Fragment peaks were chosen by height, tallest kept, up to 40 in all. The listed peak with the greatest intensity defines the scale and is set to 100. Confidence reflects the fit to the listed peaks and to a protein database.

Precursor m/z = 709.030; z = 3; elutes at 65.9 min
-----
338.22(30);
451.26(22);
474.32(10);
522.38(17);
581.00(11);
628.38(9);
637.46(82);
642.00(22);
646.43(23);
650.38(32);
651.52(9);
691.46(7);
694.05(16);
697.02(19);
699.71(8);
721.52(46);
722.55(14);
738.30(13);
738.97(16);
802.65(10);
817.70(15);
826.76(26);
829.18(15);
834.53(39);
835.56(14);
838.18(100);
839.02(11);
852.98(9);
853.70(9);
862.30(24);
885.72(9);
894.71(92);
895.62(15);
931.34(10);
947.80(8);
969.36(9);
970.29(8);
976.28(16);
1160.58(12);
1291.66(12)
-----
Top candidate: TSDVAGDGTTTATILAQAIYR (prob. 0.99)
Formula: C90H149N25O34
Calculated monoisotopic mass: 2124.0699 Da
Share of listed intensity explained: 83%
Bond coverage: 10 of 20
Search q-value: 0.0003
Residues the ladder does not order: T1-S2, D3-V4, G6-I14
What each peak is:
838.18  b18++
894.71  b19++
637.46  b14-H2O++
721.52  y6
834.53  y7
650.38  y5
338.22  y2
826.76  y16++
862.30  y17++
646.43  b14++ or b7
451.26  y3
522.38  y4
976.28  b20++
694.05  b15-H2O++
829.18  b18-H2O++
835.56  y7 isotope
722.55  y6 isotope
738.30  b16++
1291.66  b14
1160.58  b13-H2O
581.00  b13-H2O++
802.65  b17++
474.32  b5 or y8++
651.52  y5 isotope
969.36  y19++
852.98  y17-H2O++
628.38  b7-H2O
885.72  b19-H2O++

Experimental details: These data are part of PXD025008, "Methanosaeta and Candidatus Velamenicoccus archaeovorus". The sample: run type: fraction series; organism: Methanosaeta and Candidatus Velamenicoccus archaeovorus (enrichment culture); material: cells; medium: methanogenic medium with limonene as carbon source; fraction: gel slice 10. Peptides were generated by digestion with trypsin. These are CID spectra acquired on LTQ Orbitrap Velos. The fragment scans are low resolution (about ±0.5 m/z).